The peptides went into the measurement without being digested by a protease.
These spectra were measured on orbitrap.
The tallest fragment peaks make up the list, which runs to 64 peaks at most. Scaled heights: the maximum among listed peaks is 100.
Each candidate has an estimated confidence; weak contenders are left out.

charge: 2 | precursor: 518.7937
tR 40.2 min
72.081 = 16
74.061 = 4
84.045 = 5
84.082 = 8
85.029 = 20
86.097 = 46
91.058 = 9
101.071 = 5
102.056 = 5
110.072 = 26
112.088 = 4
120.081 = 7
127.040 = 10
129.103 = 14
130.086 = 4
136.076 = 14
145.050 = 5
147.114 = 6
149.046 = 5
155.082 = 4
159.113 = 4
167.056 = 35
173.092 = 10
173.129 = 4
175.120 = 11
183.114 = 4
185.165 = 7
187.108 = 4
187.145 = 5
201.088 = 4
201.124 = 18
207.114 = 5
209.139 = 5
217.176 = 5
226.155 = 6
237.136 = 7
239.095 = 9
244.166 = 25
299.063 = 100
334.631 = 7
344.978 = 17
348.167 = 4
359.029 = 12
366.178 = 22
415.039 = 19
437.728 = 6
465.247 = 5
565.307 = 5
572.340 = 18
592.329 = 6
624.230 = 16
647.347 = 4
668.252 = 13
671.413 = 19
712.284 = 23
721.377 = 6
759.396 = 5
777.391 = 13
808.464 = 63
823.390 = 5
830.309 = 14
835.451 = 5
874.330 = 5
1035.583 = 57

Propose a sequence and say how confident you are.
DIHVTVQPK
How sure: 99%

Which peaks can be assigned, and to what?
{"808.464": "y7", "86.097": "imm. L/I", "110.072": "imm. H", "244.166": "y2", "366.178": "b3", "671.413": "y6", "572.340": "y5", "201.124": "a2", "72.081": "imm. V", "129.103": "y1-H2O", "84.082": "imm. K-NH3", "147.114": "y1", "226.155": "y2-H2O", "84.045": "imm. Q-NH3", "465.247": "b4", "101.071": "imm. Q", "647.347": "b6-H2O", "130.086": "y1-NH3", "348.167": "b3-H2O", "74.061": "imm. T"}

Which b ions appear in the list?
b3 and b4.